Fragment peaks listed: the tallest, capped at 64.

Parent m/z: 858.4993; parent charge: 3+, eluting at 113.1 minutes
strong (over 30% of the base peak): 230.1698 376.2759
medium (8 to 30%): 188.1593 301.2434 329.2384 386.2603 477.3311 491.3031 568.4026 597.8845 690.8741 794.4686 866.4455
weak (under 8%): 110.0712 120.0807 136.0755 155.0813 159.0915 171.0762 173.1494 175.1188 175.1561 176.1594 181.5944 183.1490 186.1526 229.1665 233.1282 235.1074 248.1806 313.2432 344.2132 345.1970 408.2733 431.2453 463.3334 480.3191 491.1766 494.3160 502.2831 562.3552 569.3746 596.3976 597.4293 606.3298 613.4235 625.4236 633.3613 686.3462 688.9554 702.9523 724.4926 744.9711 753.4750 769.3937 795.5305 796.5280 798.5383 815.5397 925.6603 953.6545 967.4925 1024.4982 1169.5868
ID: (tmt)-VGPIK(tmt)PSGPITTTPYDDK(tmt)
Probability: 0.99
Modifications: a TMT 6/10/11-plex tag on the N-terminus, a TMT 6/10/11-plex tag on K5 and a TMT 6/10/11-plex tag on K18 | Bond coverage: 14 of 17 | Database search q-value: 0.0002 | Order not shown by the fragments: P3-I4, P6-S7, P9-I10
Peak assignments: imm. Y at 136.0755; tag ion at 230.1698; a1 at 301.2434; b1 at 329.2384; y1 at 376.2759; b2 at 386.2603; b5^2 at 477.3311; int PYDD at 491.1766; y2 at 491.3031; a4 at 568.4026; b7^2 at 569.3746; b4 at 596.3976; b8^2 at 597.8845; y3 at 606.3298; int GPIK(tmt) at 625.4236; b10^2 at 702.9523; b11^2 at 753.4750; y4 at 769.3937; y5 at 866.4455; a5 at 925.6603; b5 at 953.6545; y6 at 967.4925; y8 at 1169.5868

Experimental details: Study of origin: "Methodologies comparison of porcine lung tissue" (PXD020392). Taxonomy: Sus scrofa domesticus. The sample: material: lung tissue; tmt mix: control and hydrogen sulfide inhalation lung samples; fraction: fraction 4. Digestion protease: trypsin. How were the spectra acquired? On Orbitrap Fusion Lumos, using HCD.